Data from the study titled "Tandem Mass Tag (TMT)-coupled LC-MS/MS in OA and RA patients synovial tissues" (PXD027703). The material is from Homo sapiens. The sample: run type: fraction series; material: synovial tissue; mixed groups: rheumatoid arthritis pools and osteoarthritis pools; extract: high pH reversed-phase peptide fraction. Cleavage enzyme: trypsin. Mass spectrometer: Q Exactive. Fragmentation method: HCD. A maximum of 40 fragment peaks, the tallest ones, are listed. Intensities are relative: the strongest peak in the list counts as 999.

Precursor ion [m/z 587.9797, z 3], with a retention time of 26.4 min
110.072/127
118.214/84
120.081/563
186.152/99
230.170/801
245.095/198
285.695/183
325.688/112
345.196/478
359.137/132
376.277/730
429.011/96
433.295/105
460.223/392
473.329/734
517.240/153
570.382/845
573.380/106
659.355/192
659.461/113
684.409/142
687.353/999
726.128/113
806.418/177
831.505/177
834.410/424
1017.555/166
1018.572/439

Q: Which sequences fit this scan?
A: [+229.1629]-DDQVFPM[+15.9949]NPPK[+229.1629] - firm, 99%

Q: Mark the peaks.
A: {"120.08": "F immonium", "230.17": "cleaved tag", "245.10": "internal-PM[+15.9949]", "285.70": "y3^2+", "345.20": "b1", "359.14": "internal-PM[+15.9949]N", "376.28": "y1", "460.22": "b2", "473.33": "y2", "570.38": "y3", "659.36": "a4", "687.35": "b4"}

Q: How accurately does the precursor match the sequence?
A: Theory gives m/z 587.9797; the error is then 0.0 ppm.

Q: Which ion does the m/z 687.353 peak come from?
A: Ion b4 is the peak at m/z 687.353: the first 4 residues (DDQV), charge 1+.

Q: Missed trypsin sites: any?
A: None present.

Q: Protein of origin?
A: Myosin-2 (MYH2, Q9UKX2), residues 74 to 84; the same sequence is also encoded elsewhere (other genes: 1).